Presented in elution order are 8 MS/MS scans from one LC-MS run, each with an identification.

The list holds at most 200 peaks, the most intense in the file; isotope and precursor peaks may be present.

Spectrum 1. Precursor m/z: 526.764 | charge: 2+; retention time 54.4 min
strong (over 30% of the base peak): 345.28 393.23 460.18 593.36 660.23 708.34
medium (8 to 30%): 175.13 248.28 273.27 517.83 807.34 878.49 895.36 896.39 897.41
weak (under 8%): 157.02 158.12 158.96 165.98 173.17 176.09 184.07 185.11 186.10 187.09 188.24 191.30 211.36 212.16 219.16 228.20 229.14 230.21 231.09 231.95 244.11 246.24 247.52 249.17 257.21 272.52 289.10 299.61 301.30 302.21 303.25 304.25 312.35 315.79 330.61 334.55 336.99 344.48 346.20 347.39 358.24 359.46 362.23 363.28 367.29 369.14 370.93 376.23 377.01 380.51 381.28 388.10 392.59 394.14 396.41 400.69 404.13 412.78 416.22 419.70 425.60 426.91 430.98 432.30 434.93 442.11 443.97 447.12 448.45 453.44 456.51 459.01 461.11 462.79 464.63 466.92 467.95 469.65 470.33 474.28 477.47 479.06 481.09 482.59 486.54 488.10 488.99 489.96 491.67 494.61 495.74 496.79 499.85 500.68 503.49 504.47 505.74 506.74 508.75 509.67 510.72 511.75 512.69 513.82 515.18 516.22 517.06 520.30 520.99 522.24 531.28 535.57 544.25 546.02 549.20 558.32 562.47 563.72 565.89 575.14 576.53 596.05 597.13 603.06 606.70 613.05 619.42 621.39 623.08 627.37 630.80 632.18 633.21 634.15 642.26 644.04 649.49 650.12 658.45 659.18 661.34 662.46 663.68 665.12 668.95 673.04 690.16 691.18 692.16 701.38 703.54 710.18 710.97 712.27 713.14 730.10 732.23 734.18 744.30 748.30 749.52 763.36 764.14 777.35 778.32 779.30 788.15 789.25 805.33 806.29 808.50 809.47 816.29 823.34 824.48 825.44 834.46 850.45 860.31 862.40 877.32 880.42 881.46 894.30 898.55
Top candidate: (+229.16)-N(+0.98)DAEFAR
ID confidence: very strong
Other possibilities: -
Measured neutral mass: 1051.513 Da
Fragment matches: y1-NH3+ 158.12; y1+ 175.13; y2-NH3+ 229.14; b1+ 345.28; y3-NH3+ 376.23; y3+ 393.23; y3+ isotope 394.14; b2+ 460.18; b2+ isotope 461.11; parent-H2O++ 517.83; b3+ 531.28; y5+ 593.36; b4+ 660.23; b4+ isotope 661.34; y6+ 708.34; b5+ 807.34; b5+ isotope 808.50; a6+ 850.45; b6+ 878.49

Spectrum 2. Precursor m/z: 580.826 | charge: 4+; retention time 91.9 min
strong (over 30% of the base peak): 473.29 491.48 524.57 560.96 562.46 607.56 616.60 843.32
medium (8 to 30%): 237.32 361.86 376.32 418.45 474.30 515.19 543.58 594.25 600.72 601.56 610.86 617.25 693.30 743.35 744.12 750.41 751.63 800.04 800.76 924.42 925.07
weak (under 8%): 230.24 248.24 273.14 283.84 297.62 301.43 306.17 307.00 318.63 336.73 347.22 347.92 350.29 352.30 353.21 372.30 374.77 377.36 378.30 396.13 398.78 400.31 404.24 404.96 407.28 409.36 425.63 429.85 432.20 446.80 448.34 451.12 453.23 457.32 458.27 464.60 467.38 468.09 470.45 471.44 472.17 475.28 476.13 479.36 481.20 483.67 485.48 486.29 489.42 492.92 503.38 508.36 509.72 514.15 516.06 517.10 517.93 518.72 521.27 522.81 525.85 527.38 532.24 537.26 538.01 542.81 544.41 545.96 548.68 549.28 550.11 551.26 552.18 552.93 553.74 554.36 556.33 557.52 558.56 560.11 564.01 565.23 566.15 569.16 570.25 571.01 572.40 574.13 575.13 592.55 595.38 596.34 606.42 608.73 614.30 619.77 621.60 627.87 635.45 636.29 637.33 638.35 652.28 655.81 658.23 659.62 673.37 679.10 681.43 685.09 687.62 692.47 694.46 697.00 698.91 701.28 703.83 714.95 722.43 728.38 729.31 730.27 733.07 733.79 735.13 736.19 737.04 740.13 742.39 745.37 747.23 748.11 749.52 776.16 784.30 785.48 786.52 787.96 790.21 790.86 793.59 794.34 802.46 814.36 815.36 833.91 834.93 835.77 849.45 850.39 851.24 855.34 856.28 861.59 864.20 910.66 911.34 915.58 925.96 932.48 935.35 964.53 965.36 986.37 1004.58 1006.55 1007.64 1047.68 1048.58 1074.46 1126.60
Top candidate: (+229.16)-GLGHQLGLDVHDVGGYPK(+229.16)
ID confidence: very strong
Other possibilities: -
Measured neutral mass: 2319.275 Da
Fragment matches: y2++ 237.32; b5++ 361.86; y1+ 376.32; y1+ isotope 377.36; b2+ 400.31; b6++ 418.45; b3+ 457.32; b3+ isotope 458.27; y2+ 473.29; y2+ isotope 474.30; b12+++ 491.48; b13+++ 524.57; b14+++ 543.58; b9++ 560.96; b15+++ 562.46; b4+ 594.25; b4+ isotope 595.38; y9++ 600.72; y3+ 636.29; y3+ isotope 637.33; y4+ 693.30; y4+ isotope 694.46; b5+ 722.43; y12++ 743.35; y5+ 750.41; y13++ 800.04; b15++ 843.32; y6+ 849.45; y6+ isotope 850.39; b16++ 924.42; y7+ 964.53; y7+ isotope 965.36

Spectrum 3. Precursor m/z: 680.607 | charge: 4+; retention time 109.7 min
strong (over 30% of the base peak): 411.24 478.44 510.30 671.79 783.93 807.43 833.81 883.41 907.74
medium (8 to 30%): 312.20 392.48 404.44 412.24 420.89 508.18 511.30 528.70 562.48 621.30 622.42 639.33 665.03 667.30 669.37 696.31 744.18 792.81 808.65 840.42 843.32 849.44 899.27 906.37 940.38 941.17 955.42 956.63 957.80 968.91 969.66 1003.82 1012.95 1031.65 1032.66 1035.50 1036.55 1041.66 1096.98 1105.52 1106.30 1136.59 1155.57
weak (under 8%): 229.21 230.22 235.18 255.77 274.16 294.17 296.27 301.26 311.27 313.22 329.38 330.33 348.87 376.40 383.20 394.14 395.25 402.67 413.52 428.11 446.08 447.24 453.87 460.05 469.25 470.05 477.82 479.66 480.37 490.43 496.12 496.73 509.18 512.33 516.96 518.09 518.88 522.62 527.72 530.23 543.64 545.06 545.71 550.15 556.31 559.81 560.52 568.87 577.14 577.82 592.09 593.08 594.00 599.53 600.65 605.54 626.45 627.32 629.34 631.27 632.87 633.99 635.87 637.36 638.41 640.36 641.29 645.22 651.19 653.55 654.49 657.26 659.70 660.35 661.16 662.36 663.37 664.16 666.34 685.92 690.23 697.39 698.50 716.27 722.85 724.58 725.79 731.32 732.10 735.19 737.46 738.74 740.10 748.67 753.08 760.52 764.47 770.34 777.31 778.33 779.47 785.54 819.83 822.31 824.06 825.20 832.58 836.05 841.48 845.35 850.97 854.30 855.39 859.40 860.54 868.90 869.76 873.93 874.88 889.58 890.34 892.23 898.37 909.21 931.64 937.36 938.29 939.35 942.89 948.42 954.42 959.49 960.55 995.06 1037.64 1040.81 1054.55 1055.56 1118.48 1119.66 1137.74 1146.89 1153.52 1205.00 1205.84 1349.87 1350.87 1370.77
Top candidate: (+229.16)-YDLWVETPHPVVVN(+0.98)GSGEVVHR
ID confidence: very strong
Other possibilities: -
Measured neutral mass: 2718.399 Da
Fragment matches: y2+ 312.20; y7++ 392.48; y3+ 411.24; y3+ isotope 412.24; y8++ 420.89; y9++ 478.44; b2+ 508.18; b2+ isotope 509.18; y4+ 510.30; y4+ isotope 511.30; y15+++ 528.70; y16+++ 562.48; b3+ 621.30; b3+ isotope 622.42; y5+ 639.33; y5+ isotope 640.36; y6+ 696.31; y6+ isotope 697.39; y14++ 744.18; b11++ 783.93; y15++ 792.81; b4+ 807.43; b12++ 833.81; y8+ 840.42; y8+ isotope 841.48; b13++ 883.41; b5+ 906.37; y17++ 907.74; b14++ 940.38; y9+ 955.42; b15++ 968.91; b16++ 1012.95; b6+ 1035.50; b6+ isotope 1036.55; y10+ 1054.55; y10+ isotope 1055.56; b18++ 1105.52; b7+ 1136.59; b7+ isotope 1137.74

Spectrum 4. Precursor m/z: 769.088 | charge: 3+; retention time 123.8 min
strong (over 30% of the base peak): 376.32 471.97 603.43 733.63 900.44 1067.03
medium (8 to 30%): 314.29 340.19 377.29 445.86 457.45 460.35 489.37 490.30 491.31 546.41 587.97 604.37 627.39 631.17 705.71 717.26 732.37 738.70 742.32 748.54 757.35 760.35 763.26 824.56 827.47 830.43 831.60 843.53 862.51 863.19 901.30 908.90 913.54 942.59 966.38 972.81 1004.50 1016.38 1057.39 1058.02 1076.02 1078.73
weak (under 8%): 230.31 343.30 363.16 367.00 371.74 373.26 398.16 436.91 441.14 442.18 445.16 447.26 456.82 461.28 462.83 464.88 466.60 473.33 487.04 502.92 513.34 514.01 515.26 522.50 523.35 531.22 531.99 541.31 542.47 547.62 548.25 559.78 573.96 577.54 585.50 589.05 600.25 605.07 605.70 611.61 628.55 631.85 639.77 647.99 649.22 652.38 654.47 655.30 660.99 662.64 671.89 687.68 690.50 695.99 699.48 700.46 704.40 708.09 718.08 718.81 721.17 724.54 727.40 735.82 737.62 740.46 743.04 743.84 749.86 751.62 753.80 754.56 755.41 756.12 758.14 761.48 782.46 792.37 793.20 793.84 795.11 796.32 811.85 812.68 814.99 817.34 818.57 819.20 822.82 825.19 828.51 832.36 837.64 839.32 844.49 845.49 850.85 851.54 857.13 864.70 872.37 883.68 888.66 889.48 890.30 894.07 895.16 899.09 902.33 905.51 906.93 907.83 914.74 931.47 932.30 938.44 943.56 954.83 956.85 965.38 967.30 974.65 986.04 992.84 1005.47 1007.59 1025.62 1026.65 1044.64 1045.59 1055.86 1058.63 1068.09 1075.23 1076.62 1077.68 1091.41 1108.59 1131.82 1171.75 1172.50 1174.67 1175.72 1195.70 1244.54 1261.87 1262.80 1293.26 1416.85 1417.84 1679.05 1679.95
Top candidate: (+229.16)-SGTELLTLSGLDFDHNK(+229.16)
ID confidence: very strong
Other possibilities: -
Measured neutral mass: 2304.242 Da
Fragment matches: y3++ 314.29; y1+ 376.32; y1+ isotope 377.29; y2+ 490.30; y2+ isotope 491.31; y8++ 587.97; y3+ 627.39; y3+ isotope 628.55; y9++ 631.17; b5+ 717.26; b5+ isotope 718.08; y11++ 738.70; y4+ 742.32; parent-H2O+++ 763.26; b6+ 830.43; b15++ 908.90; b7-H2O+ 913.54; b7-H2O+ isotope 914.74; b7+ 931.47; b7+ isotope 932.30; y15++ 966.38; y6+ 1004.50; y6+ isotope 1005.47; b8+ 1044.64; b8+ isotope 1045.59; y8+ 1174.67; b12+ 1416.85; b12+ isotope 1417.84

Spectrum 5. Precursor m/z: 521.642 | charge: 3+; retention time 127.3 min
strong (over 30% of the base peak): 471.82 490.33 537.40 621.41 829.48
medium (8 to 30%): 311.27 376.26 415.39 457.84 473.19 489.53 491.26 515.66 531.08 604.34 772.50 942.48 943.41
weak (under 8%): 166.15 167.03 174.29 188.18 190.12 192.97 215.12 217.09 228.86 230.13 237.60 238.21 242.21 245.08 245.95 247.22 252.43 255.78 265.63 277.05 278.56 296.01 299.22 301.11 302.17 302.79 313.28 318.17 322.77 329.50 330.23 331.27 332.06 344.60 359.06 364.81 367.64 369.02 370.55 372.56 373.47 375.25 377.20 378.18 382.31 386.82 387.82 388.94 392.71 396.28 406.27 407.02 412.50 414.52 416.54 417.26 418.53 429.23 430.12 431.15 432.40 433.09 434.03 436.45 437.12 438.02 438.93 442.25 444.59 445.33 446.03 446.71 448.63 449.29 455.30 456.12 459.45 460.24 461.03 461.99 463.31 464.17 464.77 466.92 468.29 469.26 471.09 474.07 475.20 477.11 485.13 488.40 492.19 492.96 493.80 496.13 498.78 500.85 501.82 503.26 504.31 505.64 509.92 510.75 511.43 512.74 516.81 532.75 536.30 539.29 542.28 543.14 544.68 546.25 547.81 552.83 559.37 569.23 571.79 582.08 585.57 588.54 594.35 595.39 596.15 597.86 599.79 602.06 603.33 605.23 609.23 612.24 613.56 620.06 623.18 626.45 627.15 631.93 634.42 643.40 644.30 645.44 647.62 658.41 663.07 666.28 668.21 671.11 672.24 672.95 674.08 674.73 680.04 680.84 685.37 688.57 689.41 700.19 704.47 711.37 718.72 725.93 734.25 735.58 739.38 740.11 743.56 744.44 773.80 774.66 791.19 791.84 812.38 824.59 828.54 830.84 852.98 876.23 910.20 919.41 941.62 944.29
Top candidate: (+229.16)-PGFLQGLMNK(+229.16)
ID confidence: very strong
Other possibilities: -
Measured neutral mass: 1561.904 Da
Fragment matches: y3++ 311.27; y1+ 376.26; y1+ isotope 377.20; b5++ 386.82; y5++ 396.28; b6++ 415.39; y6++ 460.24; b7++ 471.82; y2-NH3+ 473.19; y2-NH3+ isotope 474.07; y2+ 490.33; y2+ isotope 491.26; a3+ 503.26; parent-H2O+++ 515.66; b3+ 531.08; b8++ 537.40; b9++ 594.35; y3-NH3+ 604.34; y3-NH3+ isotope 605.23; y3+ 621.41; b4+ 644.30; b4+ isotope 645.44; b5+ 772.50; b6+ 829.48; b7+ 942.48; b7+ isotope 943.41

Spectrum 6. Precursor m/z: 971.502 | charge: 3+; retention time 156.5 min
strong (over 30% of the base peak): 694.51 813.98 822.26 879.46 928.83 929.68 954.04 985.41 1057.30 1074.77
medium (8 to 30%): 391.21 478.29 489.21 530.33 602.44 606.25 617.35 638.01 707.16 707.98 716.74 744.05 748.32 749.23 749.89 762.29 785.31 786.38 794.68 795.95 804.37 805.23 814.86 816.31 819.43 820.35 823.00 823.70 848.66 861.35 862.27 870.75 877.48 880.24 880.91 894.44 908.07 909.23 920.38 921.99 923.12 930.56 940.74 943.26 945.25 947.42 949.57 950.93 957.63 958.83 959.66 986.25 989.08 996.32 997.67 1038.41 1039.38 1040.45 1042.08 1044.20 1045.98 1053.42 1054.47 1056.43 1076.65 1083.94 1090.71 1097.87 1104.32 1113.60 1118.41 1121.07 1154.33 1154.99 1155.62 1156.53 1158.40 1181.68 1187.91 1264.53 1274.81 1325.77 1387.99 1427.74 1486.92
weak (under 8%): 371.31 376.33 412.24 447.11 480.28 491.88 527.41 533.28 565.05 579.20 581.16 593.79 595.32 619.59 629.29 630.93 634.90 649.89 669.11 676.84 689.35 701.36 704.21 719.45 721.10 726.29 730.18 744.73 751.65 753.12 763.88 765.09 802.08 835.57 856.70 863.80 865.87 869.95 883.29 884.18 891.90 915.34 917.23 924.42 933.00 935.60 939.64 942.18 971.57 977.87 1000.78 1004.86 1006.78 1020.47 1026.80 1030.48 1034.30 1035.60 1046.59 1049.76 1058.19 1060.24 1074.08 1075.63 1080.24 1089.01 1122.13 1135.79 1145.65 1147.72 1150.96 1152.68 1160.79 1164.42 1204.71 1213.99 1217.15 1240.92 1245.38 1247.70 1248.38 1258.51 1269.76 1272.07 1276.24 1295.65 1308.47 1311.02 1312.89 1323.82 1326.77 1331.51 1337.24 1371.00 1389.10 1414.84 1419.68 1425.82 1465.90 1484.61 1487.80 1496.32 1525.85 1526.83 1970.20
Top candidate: (+229.16)-GGPSSFVLNDAIVTGLVAYDTQSDTR
ID confidence: very strong
Other possibilities: -
Measured neutral mass: 2911.484 Da
Fragment matches: y3+ 391.21; y4+ 478.29; y5+ 606.25; y6-H2O+ 689.35; b12++ 694.51; y6+ 707.16; b13++ 744.05; b6+ 762.29; b14++ 794.68; y7-H2O+ 804.37; y7-NH3+ 805.23; b15-H2O++ 813.98; y15++ 820.35; y7+ 822.26; b15++ 823.00; b7+ 861.35; b7+ isotope 862.27; b16++ 879.46; b17++ 928.83; y8+ 985.41; y8+ isotope 986.25; y9-H2O+ 1038.41; y9-NH3+ 1039.38; y9-NH3+ isotope 1040.45; b19++ 1045.98; y9+ 1056.43; b21++ 1154.33; y10+ 1155.62; y10+ isotope 1156.53; b11+ 1274.81; y12+ 1325.77; y12+ isotope 1326.77; b13+ 1486.92; b13+ isotope 1487.80; y14+ 1525.85; y14+ isotope 1526.83

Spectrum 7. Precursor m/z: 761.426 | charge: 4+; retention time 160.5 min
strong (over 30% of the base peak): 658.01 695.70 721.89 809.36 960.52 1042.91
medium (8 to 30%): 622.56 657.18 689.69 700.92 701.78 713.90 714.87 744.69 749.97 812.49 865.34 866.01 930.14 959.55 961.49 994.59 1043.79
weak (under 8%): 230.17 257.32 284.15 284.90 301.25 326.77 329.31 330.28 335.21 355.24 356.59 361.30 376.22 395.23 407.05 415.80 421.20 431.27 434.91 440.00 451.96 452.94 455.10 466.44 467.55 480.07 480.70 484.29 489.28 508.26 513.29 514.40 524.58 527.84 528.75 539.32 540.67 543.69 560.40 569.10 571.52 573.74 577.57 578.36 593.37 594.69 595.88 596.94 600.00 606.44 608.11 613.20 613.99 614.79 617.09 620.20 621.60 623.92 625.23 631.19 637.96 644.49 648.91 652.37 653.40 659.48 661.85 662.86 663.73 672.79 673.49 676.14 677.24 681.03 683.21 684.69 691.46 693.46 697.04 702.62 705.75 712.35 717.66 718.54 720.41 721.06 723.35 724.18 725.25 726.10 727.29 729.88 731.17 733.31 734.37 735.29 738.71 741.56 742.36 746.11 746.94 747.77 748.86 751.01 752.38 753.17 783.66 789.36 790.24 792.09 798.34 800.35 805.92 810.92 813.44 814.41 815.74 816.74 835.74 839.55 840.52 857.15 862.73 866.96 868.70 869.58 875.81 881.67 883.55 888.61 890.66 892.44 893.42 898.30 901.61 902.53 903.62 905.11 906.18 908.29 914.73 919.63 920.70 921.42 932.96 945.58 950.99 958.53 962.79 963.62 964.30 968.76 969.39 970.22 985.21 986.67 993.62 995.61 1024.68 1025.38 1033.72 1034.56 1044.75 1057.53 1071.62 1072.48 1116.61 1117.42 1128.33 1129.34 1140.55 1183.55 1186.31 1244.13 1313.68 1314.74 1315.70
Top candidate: (+229.16)-VPILC(+57.02)FPEGALTN(+0.98)GEQALLLYHK(+229.16)
ID confidence: strong
Other possibilities: -
Measured neutral mass: 3041.675 Da
Fragment matches: b1+ 329.31; y1+ 376.22; y2+ 513.29; y2+ isotope 514.40; b3+ 539.32; b4+ 652.37; y16-H2O+++ or b10++ 657.18; y17+++ 695.70; y10++ 700.92; b11++ 713.90; y18+++ 744.69; y4+ 789.36; y4+ isotope 790.24; y12++ 809.36; b5+ 812.49; b5+ isotope 813.44; y13++ 865.34; b6+ 959.55; y17++ 1042.91

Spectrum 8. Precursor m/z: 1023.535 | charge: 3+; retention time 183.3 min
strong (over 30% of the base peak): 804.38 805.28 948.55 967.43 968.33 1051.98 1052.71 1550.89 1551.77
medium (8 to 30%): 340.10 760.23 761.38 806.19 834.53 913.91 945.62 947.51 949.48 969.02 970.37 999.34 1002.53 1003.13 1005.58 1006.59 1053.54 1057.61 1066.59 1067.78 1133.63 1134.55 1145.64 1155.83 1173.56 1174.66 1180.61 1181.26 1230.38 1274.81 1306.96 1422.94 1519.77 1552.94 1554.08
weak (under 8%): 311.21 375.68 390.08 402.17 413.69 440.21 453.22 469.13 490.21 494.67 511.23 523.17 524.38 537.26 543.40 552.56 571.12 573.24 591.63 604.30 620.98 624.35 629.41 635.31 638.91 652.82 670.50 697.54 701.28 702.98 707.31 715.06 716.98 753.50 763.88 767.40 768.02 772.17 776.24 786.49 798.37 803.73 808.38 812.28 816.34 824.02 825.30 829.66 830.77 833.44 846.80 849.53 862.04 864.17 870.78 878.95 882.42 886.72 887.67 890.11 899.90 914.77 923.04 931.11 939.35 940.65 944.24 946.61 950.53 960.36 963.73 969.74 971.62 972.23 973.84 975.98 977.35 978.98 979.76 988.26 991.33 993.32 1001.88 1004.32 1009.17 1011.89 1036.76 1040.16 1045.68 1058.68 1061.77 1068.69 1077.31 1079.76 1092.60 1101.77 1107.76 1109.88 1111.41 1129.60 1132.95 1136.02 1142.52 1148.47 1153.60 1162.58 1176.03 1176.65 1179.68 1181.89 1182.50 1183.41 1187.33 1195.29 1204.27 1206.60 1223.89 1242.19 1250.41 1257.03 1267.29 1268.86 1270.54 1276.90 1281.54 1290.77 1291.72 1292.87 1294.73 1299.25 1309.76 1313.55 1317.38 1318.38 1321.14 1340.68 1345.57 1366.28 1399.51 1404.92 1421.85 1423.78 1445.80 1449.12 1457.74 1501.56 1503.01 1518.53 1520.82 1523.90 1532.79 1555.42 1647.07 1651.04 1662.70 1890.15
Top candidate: (+229.16)-MFLVLNPETFEPLEIVYPSTESQR
ID confidence: very strong
Other possibilities: -
Measured neutral mass: 3067.583 Da
Fragment matches: y6+ 707.31; y13++ 760.23; y7+ 804.38; y7+ isotope 805.28; b5+ 833.44; b14++ 945.62; b6+ 947.51; y16++ 948.55; y8+ 967.43; y8+ isotope 968.33; b15++ 1002.53; b16++ 1051.98; y18-H2O++ 1052.71; y9+ 1066.59; y9+ isotope 1067.78; a8+ 1145.64; b8+ 1173.56; y10+ 1179.68; b9+ 1274.81; b11-H2O+ 1532.79; b11+ 1550.89; b11+ isotope 1551.77

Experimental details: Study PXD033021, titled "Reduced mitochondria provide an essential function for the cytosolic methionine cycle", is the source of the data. Source organism: Paratrimastix pyriformis. Sample details: material: cells; tmt channels: differential centrifugation subcellular fractions (LOPIT). Peptides were produced with trypsin as the protease. Run on Orbitrap Fusion, fragmented with CID. The fragment scans are low resolution (about ±0.5 m/z).